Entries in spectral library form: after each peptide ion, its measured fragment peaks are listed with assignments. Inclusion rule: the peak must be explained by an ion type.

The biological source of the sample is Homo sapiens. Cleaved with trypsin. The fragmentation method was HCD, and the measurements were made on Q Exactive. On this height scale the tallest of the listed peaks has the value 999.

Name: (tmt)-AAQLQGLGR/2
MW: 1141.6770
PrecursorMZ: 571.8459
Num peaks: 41
143.118 23 int(GL-CO)
157.109 21 y1-H2O
158.093 291 y1-NH3
171.113 23 int(GL)
172.108 102 int(AQ-CO)
175.119 538 y1
186.088 24 int(QG)
200.103 94 int(AQ)
215.114 212 y2-NH3
230.171 999 intact tag
232.141 103 y2
242.150 59 int(QL)
273.212 208 a1
299.172 89 int(LQG)
301.208 371 b1
313.187 41 int(AQL)
328.199 45 y3-NH3
344.250 124 a2
345.225 25 y3
370.209 21 int(QLQ)
372.245 296 b2
385.220 114 y4-NH3
402.246 169 y4
472.309 104 a3
500.304 820 b3
513.280 85 y5-NH3
530.306 93 y5
562.840 20 prec-H2O++
563.333 134 prec-NH3++
585.394 97 a4
613.388 333 b4
643.389 146 y6
713.453 46 a5
741.447 234 b5
754.421 51 y7-NH3
771.449 126 y7
781.441 66 b6-NH3
798.468 548 b6
842.485 331 y8
883.558 73 a7
911.552 76 b7
ID confidence: firm